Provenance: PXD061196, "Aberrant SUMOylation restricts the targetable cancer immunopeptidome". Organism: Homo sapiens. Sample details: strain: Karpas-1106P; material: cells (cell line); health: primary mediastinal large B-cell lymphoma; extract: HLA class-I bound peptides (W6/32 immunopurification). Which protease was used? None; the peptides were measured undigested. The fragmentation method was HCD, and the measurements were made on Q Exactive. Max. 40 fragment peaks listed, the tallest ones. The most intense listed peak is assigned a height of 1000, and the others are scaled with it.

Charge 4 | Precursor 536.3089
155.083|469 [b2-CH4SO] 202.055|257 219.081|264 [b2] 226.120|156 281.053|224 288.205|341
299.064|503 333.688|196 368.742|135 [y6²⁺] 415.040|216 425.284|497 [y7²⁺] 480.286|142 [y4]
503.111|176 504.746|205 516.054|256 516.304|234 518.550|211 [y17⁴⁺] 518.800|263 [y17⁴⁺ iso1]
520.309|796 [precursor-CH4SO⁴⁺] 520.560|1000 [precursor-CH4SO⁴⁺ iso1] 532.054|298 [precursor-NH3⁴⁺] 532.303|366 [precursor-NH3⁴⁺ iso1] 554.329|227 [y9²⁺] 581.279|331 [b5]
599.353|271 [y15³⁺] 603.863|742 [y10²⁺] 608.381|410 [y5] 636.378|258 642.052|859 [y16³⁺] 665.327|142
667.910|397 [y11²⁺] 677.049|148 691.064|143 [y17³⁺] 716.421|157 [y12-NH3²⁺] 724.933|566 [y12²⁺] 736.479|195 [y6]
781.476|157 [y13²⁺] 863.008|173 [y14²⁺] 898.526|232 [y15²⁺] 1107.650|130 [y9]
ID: AM(ox)KAYINKVEELKKKYGI
ID confidence: confident, 99%
Modifications: oxidation on M2 | Molecular formula: C98H164N24O27S | Mass error: +6.8 ppm | Share of listed intensity explained: 74% | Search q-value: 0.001